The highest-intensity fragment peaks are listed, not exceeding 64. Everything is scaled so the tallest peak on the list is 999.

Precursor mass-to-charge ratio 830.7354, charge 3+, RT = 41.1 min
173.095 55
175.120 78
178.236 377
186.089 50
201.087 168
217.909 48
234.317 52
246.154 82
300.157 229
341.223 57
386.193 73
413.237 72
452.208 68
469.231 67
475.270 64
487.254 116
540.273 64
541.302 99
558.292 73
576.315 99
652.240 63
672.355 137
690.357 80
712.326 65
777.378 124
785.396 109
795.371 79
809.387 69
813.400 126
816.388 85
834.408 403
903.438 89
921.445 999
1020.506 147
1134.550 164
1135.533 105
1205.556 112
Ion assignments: {"y9": 921.445, "y8": 834.408, "b3": 300.157, "b2": 201.087, "y11": 1134.550, "y10": 1020.506, "y6-H2O": 672.355, "y7": 777.378, "b5": 541.302, "y5": 576.315, "y9-H2O": 903.438, "y8-H2O": 816.388, "y2": 246.154, "y6": 690.357, "y1": 175.120, "y5-H2O": 558.292, "b4": 413.237, "y4": 475.270, "a2": 173.095, "internal NA": 186.089}
Rank 1: AEVIQMLGENAEANVSGSNTTQAR (near certain, 99%)
Mods: none; Monoisotopic mass: 2489.1816 Da; Precursor mass error: +1.1 ppm; Intensity explained: 67%; Backbone bonds with an ion: 14 of 23; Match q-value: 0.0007; Neutral mass: 2489.184 Da

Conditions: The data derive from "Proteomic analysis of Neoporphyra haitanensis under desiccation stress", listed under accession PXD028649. Organism(s): Pyropia haitanensis. Sample details: material: thalli; treatment: desiccation to 5% relative water content. The proteins were cleaved with trypsin. Instrument: Orbitrap Fusion Lumos (fragmentation by HCD).